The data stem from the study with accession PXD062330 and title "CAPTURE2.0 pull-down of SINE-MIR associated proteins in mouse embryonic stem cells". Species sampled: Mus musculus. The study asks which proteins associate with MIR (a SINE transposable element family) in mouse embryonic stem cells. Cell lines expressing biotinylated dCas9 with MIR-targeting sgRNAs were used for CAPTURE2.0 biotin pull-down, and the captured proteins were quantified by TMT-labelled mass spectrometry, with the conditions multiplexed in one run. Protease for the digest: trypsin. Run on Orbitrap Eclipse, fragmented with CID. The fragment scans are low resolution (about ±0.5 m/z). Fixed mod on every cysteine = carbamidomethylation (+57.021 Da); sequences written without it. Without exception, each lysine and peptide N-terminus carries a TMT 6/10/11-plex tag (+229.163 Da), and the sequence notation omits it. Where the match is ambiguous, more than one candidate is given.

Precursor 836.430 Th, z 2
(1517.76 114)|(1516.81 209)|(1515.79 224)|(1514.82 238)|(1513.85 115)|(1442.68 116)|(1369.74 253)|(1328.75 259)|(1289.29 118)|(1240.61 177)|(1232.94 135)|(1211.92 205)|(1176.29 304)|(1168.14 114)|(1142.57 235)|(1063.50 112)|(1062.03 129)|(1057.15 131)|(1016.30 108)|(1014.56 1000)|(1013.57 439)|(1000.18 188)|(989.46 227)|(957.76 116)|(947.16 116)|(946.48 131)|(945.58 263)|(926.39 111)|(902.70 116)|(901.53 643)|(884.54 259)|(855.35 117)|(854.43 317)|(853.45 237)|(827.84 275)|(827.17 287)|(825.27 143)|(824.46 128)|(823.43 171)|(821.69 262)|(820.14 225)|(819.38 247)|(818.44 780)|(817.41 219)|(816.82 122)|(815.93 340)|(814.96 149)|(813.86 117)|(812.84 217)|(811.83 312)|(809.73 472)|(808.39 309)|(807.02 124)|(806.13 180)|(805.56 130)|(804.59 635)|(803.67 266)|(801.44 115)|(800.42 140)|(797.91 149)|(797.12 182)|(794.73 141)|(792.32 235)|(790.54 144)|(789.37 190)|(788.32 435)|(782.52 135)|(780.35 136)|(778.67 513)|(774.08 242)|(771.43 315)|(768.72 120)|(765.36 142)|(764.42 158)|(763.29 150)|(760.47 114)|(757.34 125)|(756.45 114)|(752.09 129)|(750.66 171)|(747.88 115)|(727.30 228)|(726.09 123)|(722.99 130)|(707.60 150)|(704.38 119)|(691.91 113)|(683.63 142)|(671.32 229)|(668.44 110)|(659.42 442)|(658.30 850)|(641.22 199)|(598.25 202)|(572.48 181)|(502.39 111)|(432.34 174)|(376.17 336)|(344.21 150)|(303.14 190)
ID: NWEEIIPEEQR
Estimated probability: 99%
Mods: only the fixed ones
Chemical formula: C71[13C]4H115N18[15N]O24
From protein: Chromodomain-helicase-DNA-binding protein 1 (Chd1, P40201)
Measured neutral mass: 1670.845 Da
Ion assignments:
* 303.14 = y2
* 432.34 = y3
* 658.30 = y5
* 771.43 = y6
* 884.54 = y7
* 1013.57 = y8
* 1142.57 = y9
* 1328.75 = y10
* 344.21 = b1
* 788.32 = b4
* 901.53 = b5
* 1014.56 = b6
* 1240.61 = b8
* 1369.74 = b9
* 502.39 = a2
* 760.47 = a4
* 789.37 = b4 M+1
* 902.70 = b5 M+1